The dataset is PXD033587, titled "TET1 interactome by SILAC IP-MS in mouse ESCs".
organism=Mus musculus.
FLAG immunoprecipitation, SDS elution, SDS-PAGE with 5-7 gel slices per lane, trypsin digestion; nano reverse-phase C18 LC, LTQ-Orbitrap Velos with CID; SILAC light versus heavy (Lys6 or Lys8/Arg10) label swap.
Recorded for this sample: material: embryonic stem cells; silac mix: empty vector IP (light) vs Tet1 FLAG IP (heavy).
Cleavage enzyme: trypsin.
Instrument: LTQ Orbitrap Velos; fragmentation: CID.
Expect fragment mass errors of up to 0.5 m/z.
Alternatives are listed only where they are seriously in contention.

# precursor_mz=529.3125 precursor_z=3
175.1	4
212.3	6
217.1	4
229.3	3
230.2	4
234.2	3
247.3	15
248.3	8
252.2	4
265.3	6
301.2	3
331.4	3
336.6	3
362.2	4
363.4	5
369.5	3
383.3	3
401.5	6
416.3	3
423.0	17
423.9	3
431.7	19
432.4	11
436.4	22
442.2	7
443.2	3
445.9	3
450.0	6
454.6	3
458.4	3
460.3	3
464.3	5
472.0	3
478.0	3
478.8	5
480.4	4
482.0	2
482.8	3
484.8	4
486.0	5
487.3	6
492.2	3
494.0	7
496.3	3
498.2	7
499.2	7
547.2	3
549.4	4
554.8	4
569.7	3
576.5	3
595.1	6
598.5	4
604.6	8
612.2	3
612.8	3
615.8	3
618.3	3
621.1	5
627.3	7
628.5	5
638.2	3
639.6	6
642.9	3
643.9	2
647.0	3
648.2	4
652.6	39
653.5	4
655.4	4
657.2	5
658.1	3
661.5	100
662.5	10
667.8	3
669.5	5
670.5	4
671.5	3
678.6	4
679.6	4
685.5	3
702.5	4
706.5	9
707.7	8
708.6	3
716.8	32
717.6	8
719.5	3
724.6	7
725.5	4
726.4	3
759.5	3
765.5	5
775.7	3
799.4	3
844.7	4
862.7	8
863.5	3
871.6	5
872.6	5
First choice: K[Label:13C(6)15N(2)]QPPK[Label:13C(6)15N(2)]EPSEVPTPK[Label:13C(6)15N(2)]
Chance of being right: 0.99
Modifications: a heavy SILAC label on K1, a heavy SILAC label on K5 and a heavy SILAC label on K14
Backbone bonds with an ion: 5 of 13
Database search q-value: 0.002
Matched peaks:
661.5 → y12^2+
652.6 → y12-H2O^2+
716.8 → b13^2+
431.7 → y8^2+
423.0 → y8-H2O^2+
247.3 → b2-H2O
706.5 → b6-H2O
862.7 → y8
724.6 → b6
265.3 → b2
765.5 → y7
549.4 → y5
863.5 → y8 isotope